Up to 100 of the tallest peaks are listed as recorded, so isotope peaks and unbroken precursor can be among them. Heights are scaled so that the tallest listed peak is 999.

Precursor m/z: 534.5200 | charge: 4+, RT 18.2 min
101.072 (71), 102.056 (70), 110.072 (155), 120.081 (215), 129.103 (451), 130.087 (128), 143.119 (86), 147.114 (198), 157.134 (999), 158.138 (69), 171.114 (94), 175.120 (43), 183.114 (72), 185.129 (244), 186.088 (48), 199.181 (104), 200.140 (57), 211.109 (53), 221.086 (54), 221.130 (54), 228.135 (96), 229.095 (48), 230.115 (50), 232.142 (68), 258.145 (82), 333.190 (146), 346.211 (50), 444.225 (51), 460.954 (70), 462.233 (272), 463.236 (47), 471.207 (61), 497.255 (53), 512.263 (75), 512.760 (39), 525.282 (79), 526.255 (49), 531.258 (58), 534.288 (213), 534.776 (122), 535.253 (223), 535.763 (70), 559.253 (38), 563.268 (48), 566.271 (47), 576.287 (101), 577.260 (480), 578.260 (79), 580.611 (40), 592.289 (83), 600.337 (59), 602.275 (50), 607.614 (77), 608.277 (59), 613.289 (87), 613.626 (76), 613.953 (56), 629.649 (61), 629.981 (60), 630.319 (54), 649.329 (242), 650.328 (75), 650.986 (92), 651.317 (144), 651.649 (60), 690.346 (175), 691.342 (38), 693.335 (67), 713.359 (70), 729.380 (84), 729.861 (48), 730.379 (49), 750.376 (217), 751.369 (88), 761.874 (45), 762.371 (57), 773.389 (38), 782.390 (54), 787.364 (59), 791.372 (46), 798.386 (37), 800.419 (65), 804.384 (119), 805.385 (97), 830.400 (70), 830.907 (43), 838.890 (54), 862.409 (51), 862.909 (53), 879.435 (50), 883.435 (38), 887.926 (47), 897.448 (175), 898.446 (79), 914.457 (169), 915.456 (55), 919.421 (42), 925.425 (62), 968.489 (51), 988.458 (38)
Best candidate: ALLNNSHLFHQM(+15.99)HTEAQK
How sure: 98%
Lower-ranked matches: none close
Modified residues: oxidation on M12
Elemental formula: C92H143N29O28S
Calculated monoisotopic mass: 2134.0378 Da
Error: +6.1 ppm
Bond coverage: 10 of 17
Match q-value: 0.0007
Protein's organism: Saccharomyces cerevisiae
Measured neutral mass: 2134.051 Da
Stretches of unproven order: A1-L2, N5-S6, L8-F9, Q11-M12, H13-E15, A16-Q17
Fragment ions:
101.072  imm. Q
102.056  imm. E
110.072  imm. H
120.081  imm. F
129.103  y1-H2O
130.087  y1-NH3
147.114  y1
157.134  a2
158.138  a2 iso1
185.129  b2
258.145  y2-NH3
346.211  y3
563.268  y9 2+
613.289  y15 3+
613.626  y15 3+ iso1
650.986  y16 3+
651.317  y16 3+ iso1
651.649  y16 3+ iso2
693.335  y11 2+
713.359  y6
761.874  y12 2+
762.371  y12 2+ iso1
862.409  y14 2+
862.909  y14 2+ iso1
919.421  y15 2+
988.458  y8
Probable co-eluting peptide: VAFTGSTATGR, charge 2, m/z 534.28; its peaks: b2 171.114, y1 175.120, y2 232.142, y3 333.190, y7 649.329, y8 750.376, y9 897.448, y10 968.489

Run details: The sample was taken from Saccharomyces cerevisiae. The sample: material: mitochondria; genotype: fmp40 deletion; method: Orbitrap Exploris 480, DDA positive mode. Protein cleavage by trypsin. Precursor fragmentation: HCD.